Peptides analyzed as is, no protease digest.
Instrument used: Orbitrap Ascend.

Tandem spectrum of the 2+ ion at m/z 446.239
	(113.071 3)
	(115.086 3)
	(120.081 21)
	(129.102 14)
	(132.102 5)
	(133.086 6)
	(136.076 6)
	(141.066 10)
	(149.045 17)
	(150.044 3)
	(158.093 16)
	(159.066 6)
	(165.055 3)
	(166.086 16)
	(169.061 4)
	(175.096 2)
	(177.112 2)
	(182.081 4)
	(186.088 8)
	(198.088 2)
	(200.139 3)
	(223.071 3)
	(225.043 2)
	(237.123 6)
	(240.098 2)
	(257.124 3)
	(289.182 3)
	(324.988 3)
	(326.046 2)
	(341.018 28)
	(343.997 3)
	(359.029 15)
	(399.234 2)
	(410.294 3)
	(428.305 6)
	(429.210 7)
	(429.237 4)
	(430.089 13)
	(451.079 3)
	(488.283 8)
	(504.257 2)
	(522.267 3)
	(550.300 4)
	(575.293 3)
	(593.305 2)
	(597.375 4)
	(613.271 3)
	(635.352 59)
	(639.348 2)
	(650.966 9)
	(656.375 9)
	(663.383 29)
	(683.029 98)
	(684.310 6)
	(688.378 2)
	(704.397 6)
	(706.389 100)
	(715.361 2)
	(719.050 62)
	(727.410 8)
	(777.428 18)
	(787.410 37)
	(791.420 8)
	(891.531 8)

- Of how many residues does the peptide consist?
  8 residues long.

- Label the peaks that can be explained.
  y1 (132.10) | y4 (488.28) | y5 (635.35) | y6 (706.39) | y7 (777.43) | b2 (186.09) | b3 (257.12) | y6-H2O (688.38) | b2-NH3 (169.06) | b3-NH3 (240.10) | a2 (158.09) | int. AFRE (504.26) | imm. F (120.08)

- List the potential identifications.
  NAAFREAL 99%

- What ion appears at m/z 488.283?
  The m/z 488.283 peak is y4, meaning the last 4 residues (REAL), charge 1+.